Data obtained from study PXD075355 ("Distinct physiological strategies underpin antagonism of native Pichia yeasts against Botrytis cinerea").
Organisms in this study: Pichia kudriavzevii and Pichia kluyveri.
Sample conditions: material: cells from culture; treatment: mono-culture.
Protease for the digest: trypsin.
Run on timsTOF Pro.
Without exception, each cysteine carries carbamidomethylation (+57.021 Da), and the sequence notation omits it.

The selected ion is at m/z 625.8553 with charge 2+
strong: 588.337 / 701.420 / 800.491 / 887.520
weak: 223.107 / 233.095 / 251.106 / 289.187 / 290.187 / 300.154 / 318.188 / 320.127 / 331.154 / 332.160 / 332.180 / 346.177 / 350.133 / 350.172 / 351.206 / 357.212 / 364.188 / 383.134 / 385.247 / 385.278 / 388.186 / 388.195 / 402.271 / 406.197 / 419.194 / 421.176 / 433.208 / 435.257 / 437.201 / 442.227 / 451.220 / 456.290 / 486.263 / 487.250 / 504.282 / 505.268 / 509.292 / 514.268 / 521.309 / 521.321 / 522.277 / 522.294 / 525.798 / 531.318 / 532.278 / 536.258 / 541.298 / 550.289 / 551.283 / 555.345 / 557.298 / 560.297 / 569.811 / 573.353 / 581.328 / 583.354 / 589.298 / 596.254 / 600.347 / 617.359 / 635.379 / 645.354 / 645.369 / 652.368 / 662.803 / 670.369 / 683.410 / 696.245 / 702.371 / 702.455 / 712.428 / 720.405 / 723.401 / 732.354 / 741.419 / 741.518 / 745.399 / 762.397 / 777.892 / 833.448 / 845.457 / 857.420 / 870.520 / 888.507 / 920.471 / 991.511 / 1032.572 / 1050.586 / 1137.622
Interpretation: LSYSVLGEIAAK
Assignment confidence: 99%
PTMs: none
Precursor mass error: +3.4 ppm
Intensity explained: 79%
Cleavages seen: 9 of 11
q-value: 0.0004
Stretches of unproven order: A10-K12
What each peak is:
y3 289.187
y4 402.271
y5 531.318
y6 588.337
y7 701.420
y8 800.491
y9 887.520
y10 1050.586
y10²⁺ 525.798
y11 1137.622
b3 364.188
b4 451.220
b5 550.289
b7 720.405
y4-NH3 385.247
y7-H2O 683.410
y9-H2O²⁺ 435.257
y10-H2O 1032.572
b3-H2O 346.177
b4-H2O 433.208
b5-H2O 532.278
b6-H2O 645.354
a5 522.294
int(SY-CO) 223.107
int(SY) 251.106
int(LGE) 300.154
int(YSV-H2O) 332.160
int(YSV) 350.172
int(SVLG) 357.212